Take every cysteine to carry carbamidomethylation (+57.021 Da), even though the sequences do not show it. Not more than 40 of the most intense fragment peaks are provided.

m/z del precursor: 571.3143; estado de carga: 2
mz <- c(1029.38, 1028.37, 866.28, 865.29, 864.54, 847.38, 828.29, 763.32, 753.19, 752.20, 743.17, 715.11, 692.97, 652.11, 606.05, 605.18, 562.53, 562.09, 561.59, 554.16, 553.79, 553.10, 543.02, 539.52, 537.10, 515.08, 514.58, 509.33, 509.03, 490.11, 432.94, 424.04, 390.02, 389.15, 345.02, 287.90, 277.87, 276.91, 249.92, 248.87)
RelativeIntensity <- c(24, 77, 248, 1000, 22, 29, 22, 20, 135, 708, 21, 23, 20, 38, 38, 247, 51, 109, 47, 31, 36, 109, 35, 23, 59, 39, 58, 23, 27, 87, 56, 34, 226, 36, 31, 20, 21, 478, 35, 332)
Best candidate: IYLFDTTLR [near certain, 99%]
Mods: none; Molecular formula: C54H84N12O15; Precursor mass error: -3.4 ppm; Cleavages seen: 7 of 8; Precursor neutral mass: 1140.614 Da
Ions assigned:
- y7, 865.29
- y6, 752.20
- b2, 276.91
- a2, 248.87
- y7 iso1, 866.28
- y5, 605.18
- b3, 390.02
- prec-H2O^2, 562.09
- y4, 490.11
- y8, 1028.37
- b4, 537.10
- y8^2, 514.58
- y5 iso1, 606.05
- b5, 652.11
- y3, 389.15
- y7-H2O, 847.38
- y8 iso1, 1029.38
- y2, 287.90

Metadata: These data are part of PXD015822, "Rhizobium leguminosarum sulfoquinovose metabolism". Organism(s): Rhizobium cf. leguminosarum. Conditions of this sample: material: whole cell lysate; treatment: sulfoquinovose. Peptides were produced with trypsin as the protease. Acquired on LTQ Orbitrap Elite with CID. Fragment tolerance: 0.5 m/z.